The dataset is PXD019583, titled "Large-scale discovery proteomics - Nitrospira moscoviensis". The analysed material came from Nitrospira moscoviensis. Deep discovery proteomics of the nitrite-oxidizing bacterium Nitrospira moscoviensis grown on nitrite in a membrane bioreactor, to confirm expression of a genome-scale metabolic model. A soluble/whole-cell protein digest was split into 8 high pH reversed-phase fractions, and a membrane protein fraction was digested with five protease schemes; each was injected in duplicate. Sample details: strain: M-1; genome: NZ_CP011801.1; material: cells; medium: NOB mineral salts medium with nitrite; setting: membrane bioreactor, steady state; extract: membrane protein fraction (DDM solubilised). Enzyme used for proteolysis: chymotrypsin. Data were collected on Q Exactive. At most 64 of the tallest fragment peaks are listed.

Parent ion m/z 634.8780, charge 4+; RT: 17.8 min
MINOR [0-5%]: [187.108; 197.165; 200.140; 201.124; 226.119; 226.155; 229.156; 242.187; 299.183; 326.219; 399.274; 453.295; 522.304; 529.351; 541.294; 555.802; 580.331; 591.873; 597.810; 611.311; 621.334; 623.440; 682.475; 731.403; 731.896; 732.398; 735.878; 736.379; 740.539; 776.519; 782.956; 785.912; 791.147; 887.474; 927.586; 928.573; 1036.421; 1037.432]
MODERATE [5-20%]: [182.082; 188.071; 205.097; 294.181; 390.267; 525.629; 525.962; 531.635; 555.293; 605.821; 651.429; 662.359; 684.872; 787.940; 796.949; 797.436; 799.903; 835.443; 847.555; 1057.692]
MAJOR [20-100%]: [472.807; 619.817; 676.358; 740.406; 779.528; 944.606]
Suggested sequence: RIGRNPQTGEEIKIPAKRVVKF
ID confidence: 90%
Next best: nothing close
Elemental formula: C113H194N36O30; Bond coverage: 10 of 21; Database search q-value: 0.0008; Protein's organism: Nitrospira moscoviensis; Specificity: one end was not made by the enzyme; Stretches of unproven order: R1-N5, P6-E10, K17-V20
Marked peaks:
mz,ion
294.181,y2+
776.519,y6+
847.555,y7+
944.606,y8+
472.807,y8++
1057.692,y9+
529.351,y9++
299.183,b5++
555.293,b10++
619.817,b11++
676.358,b12++
740.406,b13++
796.949,b14++
531.635,b14+++
791.147,b21+++
927.586,y8-NH3+
580.331,b5-NH3+
731.403,b13-H2O++
731.896,b13-NH3++
787.940,b14-H2O++
200.140,int. AK
226.119,int. PQ
242.187,int. IK
453.295,int. PAKR
651.429,int. PAKRVV
732.398,b13-NH3++ 13C